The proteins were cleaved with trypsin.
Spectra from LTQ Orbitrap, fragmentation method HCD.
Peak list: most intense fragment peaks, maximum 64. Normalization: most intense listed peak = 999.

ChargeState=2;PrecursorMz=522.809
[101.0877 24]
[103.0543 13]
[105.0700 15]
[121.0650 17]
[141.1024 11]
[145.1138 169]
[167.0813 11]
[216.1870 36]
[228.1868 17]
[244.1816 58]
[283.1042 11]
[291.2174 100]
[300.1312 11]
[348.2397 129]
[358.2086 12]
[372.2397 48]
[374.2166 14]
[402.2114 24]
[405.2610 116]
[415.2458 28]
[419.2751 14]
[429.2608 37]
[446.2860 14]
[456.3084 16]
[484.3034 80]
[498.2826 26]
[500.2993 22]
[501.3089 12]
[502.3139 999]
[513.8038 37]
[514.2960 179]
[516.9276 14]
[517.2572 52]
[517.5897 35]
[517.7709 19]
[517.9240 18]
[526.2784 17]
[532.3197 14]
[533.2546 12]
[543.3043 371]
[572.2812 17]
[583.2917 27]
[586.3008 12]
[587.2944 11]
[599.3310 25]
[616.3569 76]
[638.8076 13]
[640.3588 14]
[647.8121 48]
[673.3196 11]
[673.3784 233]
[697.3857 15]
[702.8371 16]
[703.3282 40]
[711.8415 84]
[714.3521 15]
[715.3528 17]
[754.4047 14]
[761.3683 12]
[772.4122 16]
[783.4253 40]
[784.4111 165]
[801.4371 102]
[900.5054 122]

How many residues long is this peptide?
Number of residues: 8.

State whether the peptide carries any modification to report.
Yes, an iTRAQ 4-plex tag on the N-terminus and an iTRAQ 4-plex tag on K8.

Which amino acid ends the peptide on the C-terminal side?
Lysine [K].

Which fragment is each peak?
291.2174: y1 +K(+144.10); 348.2397: y2 +G; 405.2610: y3 +G; 502.3139: y4 +P; 616.3569: y5 +N; 673.3784: y6 +G; 801.4371: y7 +Q; 244.1816: b1 +(+144.10)-V; 372.2397: b2 +Q; 429.2608: b3 +G; 543.3043: b4 +N; 640.3588: b5 +P; 697.3857: b6 +G; 754.4047: b7 +G; 484.3034: y4-H2O; 599.3310: y5-NH3; 784.4111: y7-NH3; 526.2784: b4-NH3; 216.1870: a1; 513.8038: prec-H2O 2+; 514.2960: prec-NH3 2+; 300.1312: internal-QGN

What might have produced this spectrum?
(+144.10)-VQGNPGGK(+144.10) (90%)

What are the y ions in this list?
y1, y2, y3, y4, y5, y6 and y7.

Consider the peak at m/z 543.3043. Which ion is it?
The ion observed at m/z 543.3043 is b4. It represents the first 4 residues (VQGN), charge 1+.

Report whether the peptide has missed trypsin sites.
Zero.

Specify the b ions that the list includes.
b1, b2, b3, b4, b5, b6 and b7.